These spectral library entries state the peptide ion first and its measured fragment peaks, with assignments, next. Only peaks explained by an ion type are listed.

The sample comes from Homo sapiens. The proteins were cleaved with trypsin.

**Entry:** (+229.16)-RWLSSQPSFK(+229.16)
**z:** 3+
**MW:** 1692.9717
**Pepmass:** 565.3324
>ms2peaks
m/z: 230.171; intensity: 999; ann: intact tag
m/z: 707.429; intensity: 893; ann: y4
m/z: 610.377; intensity: 764; ann: y3
m/z: 376.275; intensity: 688; ann: y1
m/z: 523.344; intensity: 531; ann: y2
m/z: 668.407; intensity: 252; ann: b3-NH3
m/z: 555.325; intensity: 228; ann: b2-NH3
m/z: 120.081; intensity: 227; ann: imm F
m/z: 959.563; intensity: 215; ann: a6
m/z: 987.555; intensity: 184; ann: b6
m/z: 386.271; intensity: 146; ann: b1
m/z: 831.506; intensity: 94; ann: a5
m/z: 157.098; intensity: 93; ann: int(PS-CO)
m/z: 859.500; intensity: 92; ann: b5
m/z: 101.072; intensity: 88; ann: imm Q
m/z: 185.092; intensity: 77; ann: int(PS)
m/z: 818.456; intensity: 62; ann: y5-NH3
m/z: 755.441; intensity: 61; ann: b4-NH3
m/z: 1122.640; intensity: 59; ann: y8
m/z: 685.437; intensity: 57; ann: b3
m/z: 772.470; intensity: 56; ann: b4
m/z: 159.091; intensity: 56; ann: imm W
m/z: 657.438; intensity: 41; ann: a3
Confidence: near certain

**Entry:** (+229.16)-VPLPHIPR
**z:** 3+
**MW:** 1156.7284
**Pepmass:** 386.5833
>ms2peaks
m/z: 329.239; intensity: 999; ann: b1
m/z: 539.375; intensity: 438; ann: b3
m/z: 522.314; intensity: 276; ann: y4
m/z: 272.172; intensity: 267; ann: y2
m/z: 235.119; intensity: 237; ann: int(PH)
m/z: 619.372; intensity: 182; ann: y5
m/z: 175.119; intensity: 175; ann: y1
m/z: 301.244; intensity: 166; ann: a1
m/z: 230.170; intensity: 158; ann: intact tag
m/z: 110.071; intensity: 126; ann: imm H
m/z: 223.154; intensity: 113; ann: int(HI-CO)
m/z: 255.145; intensity: 105; ann: y2-NH3
m/z: 426.291; intensity: 105; ann: b2
m/z: 511.381; intensity: 59; ann: a3
m/z: 348.204; intensity: 40; ann: int(LPH)
m/z: 251.151; intensity: 39; ann: int(HI)
m/z: 207.124; intensity: 30; ann: int(PH-CO)
Confidence: near certain